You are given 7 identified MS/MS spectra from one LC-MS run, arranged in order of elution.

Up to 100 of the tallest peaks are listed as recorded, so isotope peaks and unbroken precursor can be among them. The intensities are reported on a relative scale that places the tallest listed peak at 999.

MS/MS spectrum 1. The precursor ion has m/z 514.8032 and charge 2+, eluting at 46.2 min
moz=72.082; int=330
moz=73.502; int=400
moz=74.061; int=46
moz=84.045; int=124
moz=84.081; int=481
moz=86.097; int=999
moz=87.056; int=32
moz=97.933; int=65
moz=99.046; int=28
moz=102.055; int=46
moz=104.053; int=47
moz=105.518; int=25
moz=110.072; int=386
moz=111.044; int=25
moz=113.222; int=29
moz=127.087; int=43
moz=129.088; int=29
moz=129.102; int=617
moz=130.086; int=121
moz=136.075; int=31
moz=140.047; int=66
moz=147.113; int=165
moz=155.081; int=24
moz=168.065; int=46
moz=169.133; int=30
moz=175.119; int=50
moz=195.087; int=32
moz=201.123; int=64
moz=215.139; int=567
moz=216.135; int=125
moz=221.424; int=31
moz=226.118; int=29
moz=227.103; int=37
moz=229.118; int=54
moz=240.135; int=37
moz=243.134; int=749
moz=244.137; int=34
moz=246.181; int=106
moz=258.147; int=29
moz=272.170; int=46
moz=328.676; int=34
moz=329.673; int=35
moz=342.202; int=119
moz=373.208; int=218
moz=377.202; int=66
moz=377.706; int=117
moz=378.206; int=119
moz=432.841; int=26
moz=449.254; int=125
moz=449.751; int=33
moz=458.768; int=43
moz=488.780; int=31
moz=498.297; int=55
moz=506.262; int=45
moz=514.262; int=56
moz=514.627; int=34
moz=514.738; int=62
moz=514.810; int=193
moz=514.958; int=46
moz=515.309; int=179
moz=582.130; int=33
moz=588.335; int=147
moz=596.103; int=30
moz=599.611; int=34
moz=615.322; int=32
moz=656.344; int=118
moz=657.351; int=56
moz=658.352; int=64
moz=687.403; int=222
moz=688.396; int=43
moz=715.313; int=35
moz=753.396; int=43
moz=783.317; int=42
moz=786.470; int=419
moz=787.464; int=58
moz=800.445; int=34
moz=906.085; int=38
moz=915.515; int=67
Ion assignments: y1 +K 147.113, y3 +PE 373.208, y5 +SK 588.335, y6 +V 687.403, y7 +V 786.470, y8 +E 915.515, b2 +IE 243.134, b3 +V 342.202, y1-H2O 129.102, y1-NH3 130.086, y2-H2O 258.147, y8-H2O 2+ 449.254, a2 215.139, int(EV-CO) 201.123, int(SK) 216.135, int(PE) 227.103, int(EV) 229.118, imm V 72.082, imm E-H2O 84.045, imm K-NH3 84.081, imm L/I 86.097, imm E 102.055, b2 M+1 244.137
Peptide call: IEVVSKPEK, probability 99%
Calculated mass: 1027.5914 Da
Precursor mass error: +0.5 ppm
Cleavages seen: 6 of 8
Species: Nematostella vectensis
Residues the ladder does not order: S5-K6, P7-E8

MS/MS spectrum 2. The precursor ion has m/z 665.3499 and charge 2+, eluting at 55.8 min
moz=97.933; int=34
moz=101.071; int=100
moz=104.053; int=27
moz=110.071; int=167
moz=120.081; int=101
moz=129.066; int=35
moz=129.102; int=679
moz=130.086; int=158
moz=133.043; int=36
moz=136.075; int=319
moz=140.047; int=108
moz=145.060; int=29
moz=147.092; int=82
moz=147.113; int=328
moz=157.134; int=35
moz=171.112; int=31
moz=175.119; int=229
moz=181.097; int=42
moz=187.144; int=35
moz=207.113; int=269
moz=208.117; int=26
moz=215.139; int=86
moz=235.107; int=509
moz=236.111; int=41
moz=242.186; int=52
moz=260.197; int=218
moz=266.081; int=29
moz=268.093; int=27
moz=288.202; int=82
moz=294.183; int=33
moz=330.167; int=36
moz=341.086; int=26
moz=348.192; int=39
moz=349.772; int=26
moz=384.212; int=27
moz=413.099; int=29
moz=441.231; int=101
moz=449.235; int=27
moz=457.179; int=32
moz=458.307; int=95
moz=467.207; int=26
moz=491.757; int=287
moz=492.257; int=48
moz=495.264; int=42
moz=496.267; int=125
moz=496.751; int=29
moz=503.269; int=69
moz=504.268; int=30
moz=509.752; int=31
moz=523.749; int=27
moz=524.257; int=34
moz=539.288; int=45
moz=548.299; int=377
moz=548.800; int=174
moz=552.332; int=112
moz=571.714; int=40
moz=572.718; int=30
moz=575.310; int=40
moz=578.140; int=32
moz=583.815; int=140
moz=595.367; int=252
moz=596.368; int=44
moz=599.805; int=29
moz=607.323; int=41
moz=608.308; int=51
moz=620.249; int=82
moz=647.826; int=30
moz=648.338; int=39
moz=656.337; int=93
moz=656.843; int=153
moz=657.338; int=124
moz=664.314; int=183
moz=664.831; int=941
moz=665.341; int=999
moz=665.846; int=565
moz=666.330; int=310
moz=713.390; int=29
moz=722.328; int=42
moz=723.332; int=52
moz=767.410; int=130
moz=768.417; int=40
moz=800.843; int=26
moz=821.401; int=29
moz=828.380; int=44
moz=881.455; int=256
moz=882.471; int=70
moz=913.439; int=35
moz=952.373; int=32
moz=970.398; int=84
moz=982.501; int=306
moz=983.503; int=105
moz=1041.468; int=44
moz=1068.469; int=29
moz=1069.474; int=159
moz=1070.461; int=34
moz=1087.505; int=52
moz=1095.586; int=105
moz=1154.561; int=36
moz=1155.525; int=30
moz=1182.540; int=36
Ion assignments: y1 +R 175.119, y2 +I 288.202, y4 +GI 458.307, y5 +H 595.367, y7 +GD 767.410, y7 2+ 384.212, y8 +N 881.455, y8 2+ 441.231, y9 +T 982.501, y9 2+ 491.757, y10 +L 1095.586, y10 2+ 548.299, y11 2+ +A 583.815, b2 +YA 235.107, b3 +L 348.192, b4 +T 449.235, y10-H2O 2+ 539.288, y11-NH3 2+ 575.310, a2 207.113, parent-H2O 2+ 656.337, parent-NH3 2+ 656.843, int(GI) 171.112, int(LT-CO) 187.144, int(LT) 215.139, imm H 110.071, imm Y 136.075, a2 M+1 208.117, b2 M+1 236.111, y9 2+ M+1 492.257, y10 2+ M+1 548.800, y5 M+1 596.368, y7 M+1 768.417, y9 M+1 983.503
Peptide call: YALTNGDHGIIR, probability 99%
Calculated mass: 1328.6837 Da
Precursor mass error: +1.2 ppm
Cleavages seen: 9 of 11
Species: Nematostella vectensis
Residues the ladder does not order: G6-D7, G9-I10

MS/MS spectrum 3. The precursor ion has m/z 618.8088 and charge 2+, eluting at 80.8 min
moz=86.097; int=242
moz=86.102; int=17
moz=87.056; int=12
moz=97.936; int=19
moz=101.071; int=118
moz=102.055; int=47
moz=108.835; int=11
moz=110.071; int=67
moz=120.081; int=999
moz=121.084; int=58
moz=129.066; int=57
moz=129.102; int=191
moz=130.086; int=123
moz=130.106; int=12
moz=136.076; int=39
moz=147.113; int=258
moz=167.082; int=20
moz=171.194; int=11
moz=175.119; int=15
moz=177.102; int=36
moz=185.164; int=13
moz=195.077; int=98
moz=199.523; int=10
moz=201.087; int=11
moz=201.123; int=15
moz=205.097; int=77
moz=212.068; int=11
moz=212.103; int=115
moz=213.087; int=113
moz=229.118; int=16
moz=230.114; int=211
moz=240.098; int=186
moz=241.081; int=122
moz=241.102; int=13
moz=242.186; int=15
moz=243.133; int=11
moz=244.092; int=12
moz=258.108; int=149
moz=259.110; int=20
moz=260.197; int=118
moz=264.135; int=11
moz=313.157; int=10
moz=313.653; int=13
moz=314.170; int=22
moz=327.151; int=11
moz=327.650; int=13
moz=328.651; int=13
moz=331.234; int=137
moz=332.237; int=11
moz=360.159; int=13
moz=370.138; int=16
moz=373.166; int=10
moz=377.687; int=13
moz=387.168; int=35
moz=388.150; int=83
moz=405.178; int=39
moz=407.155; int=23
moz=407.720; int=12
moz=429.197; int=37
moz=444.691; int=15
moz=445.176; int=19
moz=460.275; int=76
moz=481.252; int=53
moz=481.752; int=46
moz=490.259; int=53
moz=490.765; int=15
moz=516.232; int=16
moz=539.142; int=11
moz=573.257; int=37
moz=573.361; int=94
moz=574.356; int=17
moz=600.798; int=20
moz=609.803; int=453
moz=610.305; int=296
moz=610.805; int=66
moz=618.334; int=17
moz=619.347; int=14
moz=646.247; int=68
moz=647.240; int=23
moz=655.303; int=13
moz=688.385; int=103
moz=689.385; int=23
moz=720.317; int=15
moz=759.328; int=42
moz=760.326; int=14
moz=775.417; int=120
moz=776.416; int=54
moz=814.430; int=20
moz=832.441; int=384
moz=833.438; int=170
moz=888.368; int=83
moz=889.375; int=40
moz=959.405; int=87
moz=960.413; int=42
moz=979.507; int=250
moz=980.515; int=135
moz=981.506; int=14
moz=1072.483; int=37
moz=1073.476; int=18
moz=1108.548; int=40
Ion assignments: y1 +K 147.113, y2 +L 260.197, y3 +A 331.234, y4 +E 460.275, y5 +L 573.361, y6 +D 688.385, y7 +S 775.417, y8 +G 832.441, y9 +F 979.507, y9 2+ 490.259, y10 +E 1108.548, b2 +QE 258.108, b3 +F 405.178, y1-H2O 129.102, y1-NH3 130.086, y2-H2O 242.186, y8-H2O 814.430, y8-H2O 2+ 407.720, y9-H2O 2+ 481.252, b2-H2O 240.098, b2-NH3 241.081, b3-H2O 387.168, b3-NH3 388.150, b4-NH3 445.176, b6-H2O 646.247, b6-NH3 647.240, b7-H2O 759.328, b8-H2O 888.368, b9-H2O 959.405, b10-H2O 1072.483, a1 101.071, a2 230.114, parent-H2O 2+ 609.803, int(FG-CO) 177.102, int(EA) 201.087, int(DL-CO) 201.123, int(FG) 205.097, int(DL) 229.118, int(LE) 243.133, int(LEA) 314.170, int(FGSD) 407.155, int(DLEA) 429.197, imm L/I 86.097, imm E 102.055, imm F 120.081, imm F M+1 121.084, y1-H2O M+1 130.106, b2-H2O M+1 241.102, b2 M+1 259.110, y3 M+1 332.237, y9-H2O 2+ M+1 481.752, y9 2+ M+1 490.765, parent-H2O 2+ M+1 610.305, parent-H2O 2+ M+2 610.805, y6 M+1 689.385, b7-H2O M+1 760.326, y7 M+1 776.416, y8 M+1 833.438, b8-H2O M+1 889.375, b9-H2O M+1 960.413, y9 M+1 980.515
Peptide call: QEFGSDLEALK, probability 99%
Calculated mass: 1235.6034 Da
Precursor mass error: -0.3 ppm
Cleavages seen: 10 of 10
Species: Nematostella vectensis
Residues the ladder does not order: none

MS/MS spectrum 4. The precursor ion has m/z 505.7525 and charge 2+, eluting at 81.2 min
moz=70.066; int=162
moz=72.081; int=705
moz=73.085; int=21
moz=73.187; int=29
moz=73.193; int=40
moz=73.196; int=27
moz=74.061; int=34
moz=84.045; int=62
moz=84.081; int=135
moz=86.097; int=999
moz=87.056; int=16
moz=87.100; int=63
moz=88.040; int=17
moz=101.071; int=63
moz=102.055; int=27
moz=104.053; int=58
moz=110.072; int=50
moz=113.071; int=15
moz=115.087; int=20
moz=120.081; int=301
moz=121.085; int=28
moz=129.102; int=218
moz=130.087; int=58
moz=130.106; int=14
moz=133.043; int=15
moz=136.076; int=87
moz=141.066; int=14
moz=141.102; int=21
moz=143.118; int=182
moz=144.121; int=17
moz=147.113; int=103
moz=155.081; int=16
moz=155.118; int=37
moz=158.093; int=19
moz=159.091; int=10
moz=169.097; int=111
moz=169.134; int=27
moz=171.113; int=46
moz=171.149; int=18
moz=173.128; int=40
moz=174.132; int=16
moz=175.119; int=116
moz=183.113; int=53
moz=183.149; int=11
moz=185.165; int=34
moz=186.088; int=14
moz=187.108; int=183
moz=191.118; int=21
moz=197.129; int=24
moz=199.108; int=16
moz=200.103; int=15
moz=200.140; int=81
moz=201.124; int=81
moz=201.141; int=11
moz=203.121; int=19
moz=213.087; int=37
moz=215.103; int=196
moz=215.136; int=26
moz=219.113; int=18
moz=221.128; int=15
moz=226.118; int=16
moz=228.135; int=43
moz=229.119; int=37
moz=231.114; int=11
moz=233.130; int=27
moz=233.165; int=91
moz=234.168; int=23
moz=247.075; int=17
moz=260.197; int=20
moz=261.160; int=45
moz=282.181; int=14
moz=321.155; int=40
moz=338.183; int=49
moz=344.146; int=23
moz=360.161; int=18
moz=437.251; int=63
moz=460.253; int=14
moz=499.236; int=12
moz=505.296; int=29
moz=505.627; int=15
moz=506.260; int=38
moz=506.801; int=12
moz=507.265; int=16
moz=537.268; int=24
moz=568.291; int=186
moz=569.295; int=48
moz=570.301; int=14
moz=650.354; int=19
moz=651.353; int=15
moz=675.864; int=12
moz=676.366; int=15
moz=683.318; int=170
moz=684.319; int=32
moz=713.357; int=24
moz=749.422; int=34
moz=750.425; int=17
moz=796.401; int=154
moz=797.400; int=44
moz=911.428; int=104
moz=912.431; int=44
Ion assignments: y1 +R 175.119, y2 +Y 338.183, y3 +V 437.251, y4 +M 568.291, y5 +D 683.318, y6 +L 796.401, y7 +D 911.428, b2 +VD 215.103, y1-NH3 158.093, y2-NH3 321.155, a2 187.108, int(DL-CO) 201.124, int(MV-CO) 203.121, int(DL) 229.119, int(MV) 231.114, int(DM) 247.075, int(DLD) 344.146, int(LDM) 360.161, imm V 72.081, imm L/I 86.097, imm D 88.040, imm M 104.053, imm Y 136.076, imm V M+1 73.085, imm L/I M+1 87.100, y4 M+1 569.295, y4 M+2 570.301, y5 M+1 684.319, y6 M+1 797.400, y7 M+1 912.431
Peptide call: VDLDMVYR, probability 99%
Calculated mass: 1009.4903 Da
Precursor mass error: +0.2 ppm
Cleavages seen: 7 of 7
Species: Nematostella vectensis
Residues the ladder does not order: none

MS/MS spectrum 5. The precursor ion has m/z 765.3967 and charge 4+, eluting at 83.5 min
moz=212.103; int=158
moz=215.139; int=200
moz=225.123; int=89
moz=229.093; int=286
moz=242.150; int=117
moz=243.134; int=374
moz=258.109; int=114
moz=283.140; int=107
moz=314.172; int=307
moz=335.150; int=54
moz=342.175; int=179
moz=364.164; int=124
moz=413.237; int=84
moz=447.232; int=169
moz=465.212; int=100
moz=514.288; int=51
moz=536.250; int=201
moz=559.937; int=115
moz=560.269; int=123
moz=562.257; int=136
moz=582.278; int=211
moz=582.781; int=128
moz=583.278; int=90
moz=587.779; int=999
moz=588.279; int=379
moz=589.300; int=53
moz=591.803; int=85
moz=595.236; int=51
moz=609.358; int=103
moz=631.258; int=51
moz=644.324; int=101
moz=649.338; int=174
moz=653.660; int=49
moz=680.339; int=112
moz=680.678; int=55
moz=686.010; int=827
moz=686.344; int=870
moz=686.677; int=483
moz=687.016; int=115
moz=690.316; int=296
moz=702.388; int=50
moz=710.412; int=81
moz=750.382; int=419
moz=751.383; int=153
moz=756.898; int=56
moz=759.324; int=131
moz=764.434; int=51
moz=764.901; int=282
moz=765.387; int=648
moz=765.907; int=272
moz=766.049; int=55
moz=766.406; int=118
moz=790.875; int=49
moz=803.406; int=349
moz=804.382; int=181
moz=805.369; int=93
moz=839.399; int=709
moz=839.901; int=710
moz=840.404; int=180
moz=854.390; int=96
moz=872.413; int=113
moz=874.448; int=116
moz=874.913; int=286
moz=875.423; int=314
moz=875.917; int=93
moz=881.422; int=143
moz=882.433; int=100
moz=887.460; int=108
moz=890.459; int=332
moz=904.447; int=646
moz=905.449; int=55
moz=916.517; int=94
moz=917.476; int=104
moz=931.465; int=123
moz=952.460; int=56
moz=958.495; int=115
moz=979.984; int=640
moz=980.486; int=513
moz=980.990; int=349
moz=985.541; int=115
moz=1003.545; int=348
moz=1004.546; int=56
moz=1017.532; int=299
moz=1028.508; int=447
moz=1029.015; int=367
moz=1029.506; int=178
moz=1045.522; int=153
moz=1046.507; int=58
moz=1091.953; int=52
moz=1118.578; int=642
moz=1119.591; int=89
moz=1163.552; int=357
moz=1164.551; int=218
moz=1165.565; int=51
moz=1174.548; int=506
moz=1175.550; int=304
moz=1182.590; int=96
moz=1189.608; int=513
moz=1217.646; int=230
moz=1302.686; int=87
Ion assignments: y7 887.460, y8 +A 958.495, y9 +S 1045.522, y10 +H 1182.590, y10 2+ 591.803, y14 2+ 790.875, y15 2+ +P 839.399, y15 3+ 559.937, y16 2+ +A 874.913, y17 2+ +I 931.465, y18 2+ +P 979.984, y18 3+ 653.660, y19 2+ +P 1028.508, y19 3+ 686.010, b5 589.300, b6 +L 702.388, b8 +LT 916.517, b9 +S 1003.545, b9-H2O 985.541, int(NVQ) 342.175, y15 3+ M+1 560.269, y19 3+ M+1 686.344, y19 3+ M+2 686.677, y19 3+ M+3 687.016, y15 2+ M+1 839.901, y15 2+ M+2 840.404, y16 2+ M+1 875.423, y16 2+ M+2 875.917, y18 2+ M+1 980.486, y18 2+ M+2 980.990, b9 M+1 1004.546, y19 2+ M+1 1029.015
Peptide call: MKLESLLTSPPIAPSSSHHSANVQEELR, probability 99%
Calculated mass: 3057.5553 Da
Precursor mass error: +0.8 ppm
Cleavages seen: 13 of 27
Species: Nematostella vectensis
Residues the ladder does not order: M1-S5, L7-T8, S15-H18, N22-R28

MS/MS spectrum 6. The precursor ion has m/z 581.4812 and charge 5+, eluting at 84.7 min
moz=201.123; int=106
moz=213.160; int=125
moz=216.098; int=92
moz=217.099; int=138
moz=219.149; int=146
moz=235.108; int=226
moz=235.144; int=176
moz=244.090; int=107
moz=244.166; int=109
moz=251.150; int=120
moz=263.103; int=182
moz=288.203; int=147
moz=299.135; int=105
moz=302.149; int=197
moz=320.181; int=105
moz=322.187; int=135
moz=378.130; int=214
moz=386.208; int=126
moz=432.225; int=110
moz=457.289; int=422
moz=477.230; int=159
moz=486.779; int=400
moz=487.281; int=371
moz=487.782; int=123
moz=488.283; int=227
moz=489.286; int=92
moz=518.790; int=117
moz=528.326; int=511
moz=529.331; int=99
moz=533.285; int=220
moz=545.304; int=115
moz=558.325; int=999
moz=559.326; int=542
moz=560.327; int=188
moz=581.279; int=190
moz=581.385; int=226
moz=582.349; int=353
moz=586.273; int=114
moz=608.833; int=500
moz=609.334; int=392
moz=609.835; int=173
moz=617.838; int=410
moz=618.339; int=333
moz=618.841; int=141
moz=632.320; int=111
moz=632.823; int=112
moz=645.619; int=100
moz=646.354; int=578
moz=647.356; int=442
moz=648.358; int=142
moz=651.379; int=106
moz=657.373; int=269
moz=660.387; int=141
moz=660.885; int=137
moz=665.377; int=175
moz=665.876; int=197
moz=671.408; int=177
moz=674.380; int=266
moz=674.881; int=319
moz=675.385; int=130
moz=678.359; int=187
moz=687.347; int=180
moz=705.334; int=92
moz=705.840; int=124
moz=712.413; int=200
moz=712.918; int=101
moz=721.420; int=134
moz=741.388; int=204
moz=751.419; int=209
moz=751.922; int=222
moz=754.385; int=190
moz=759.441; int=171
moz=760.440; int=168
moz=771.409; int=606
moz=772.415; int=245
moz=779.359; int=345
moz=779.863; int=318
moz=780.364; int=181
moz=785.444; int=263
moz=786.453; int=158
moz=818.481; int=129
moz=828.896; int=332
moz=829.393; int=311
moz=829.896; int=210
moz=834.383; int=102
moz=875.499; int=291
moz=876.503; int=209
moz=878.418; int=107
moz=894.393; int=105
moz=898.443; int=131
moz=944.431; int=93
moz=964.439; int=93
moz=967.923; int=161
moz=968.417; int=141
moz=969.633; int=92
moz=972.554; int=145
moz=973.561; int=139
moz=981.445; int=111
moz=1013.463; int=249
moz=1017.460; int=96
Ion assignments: y2 +PK 244.166, y4 +GR 457.289, y5 +A 528.326, y6 +E 657.373, y7 +N 771.409, y7 2+ 386.208, b2 +FD 263.103, b3 +D 378.130, b16 2+ 967.923, b16 3+ 645.619, b17 2+ +V 1017.460, y6-H2O 2+ 320.181, y7-NH3 754.385, b15-H2O 2+ 894.393, a2 235.108, y5 M+1 529.331, y7 M+1 772.415, b16 2+ M+1 968.417
Peptide call: FDDPGVKDDMKHWSFEVVNEAGRPK, probability 90%
Calculated mass: 2902.3708 Da
Precursor mass error: -0.4 ppm
Cleavages seen: 9 of 24
Species: Nematostella vectensis
Residues the ladder does not order: F1-D2, P4-E16, G22-R23, P24-K25

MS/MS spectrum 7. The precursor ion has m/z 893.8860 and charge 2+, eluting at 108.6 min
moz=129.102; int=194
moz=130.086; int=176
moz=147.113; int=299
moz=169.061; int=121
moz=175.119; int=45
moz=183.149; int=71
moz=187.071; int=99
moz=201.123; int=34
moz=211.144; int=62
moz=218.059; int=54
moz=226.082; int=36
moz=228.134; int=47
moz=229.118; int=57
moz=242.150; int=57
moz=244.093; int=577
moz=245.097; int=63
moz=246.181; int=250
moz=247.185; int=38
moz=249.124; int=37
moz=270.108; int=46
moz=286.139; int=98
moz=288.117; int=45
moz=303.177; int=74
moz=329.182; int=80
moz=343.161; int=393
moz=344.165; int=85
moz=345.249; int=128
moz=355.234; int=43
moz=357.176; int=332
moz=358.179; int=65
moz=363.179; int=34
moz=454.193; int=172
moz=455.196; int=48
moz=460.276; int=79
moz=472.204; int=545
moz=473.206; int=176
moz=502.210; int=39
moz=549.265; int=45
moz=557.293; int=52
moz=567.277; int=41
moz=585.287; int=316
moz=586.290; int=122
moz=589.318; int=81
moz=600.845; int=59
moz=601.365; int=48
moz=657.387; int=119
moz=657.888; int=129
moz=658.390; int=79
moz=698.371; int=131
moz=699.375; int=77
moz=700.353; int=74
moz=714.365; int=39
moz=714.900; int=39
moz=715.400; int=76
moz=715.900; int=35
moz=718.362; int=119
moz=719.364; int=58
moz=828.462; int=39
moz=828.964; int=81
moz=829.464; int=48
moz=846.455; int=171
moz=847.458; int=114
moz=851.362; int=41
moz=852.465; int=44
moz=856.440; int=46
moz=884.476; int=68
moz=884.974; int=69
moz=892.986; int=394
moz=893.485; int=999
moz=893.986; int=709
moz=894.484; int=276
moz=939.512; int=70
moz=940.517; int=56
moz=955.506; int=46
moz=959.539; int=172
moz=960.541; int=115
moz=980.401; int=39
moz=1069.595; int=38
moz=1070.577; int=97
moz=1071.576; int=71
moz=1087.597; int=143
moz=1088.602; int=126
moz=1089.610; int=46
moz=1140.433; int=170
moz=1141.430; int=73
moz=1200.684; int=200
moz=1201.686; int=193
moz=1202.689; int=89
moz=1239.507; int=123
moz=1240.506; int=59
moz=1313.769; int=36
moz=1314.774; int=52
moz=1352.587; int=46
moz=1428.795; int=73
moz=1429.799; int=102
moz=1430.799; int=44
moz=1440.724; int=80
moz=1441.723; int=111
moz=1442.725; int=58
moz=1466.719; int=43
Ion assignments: y1 +R 175.119, y3 +GM 363.179, y4 +W 549.265, y7 +NGM 851.362, y8 +E 980.401, y9 +C[+57.0215] 1140.433, y10 +V 1239.507, y11 +L 1352.587, b2 +GE 187.071, b3 +T 288.117, b2-H2O 169.061, b3-H2O 270.108, y9 M+1 1141.430, y10 M+1 1240.506
Peptide call: GETFLVC[+57.0215]ENGMWGMR, probability 90%
Calculated mass: 1785.7637 Da
Precursor mass error: -3.5 ppm
Cleavages seen: 10 of 14
Species: Nematostella vectensis
Residues the ladder does not order: G1-E2, N9-M11, G13-M14

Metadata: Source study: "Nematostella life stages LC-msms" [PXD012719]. Sample source (organism): Nematostella vectensis. Digested with trypsin. Note that the data were acquired on Q Exactive with HCD fragmentation.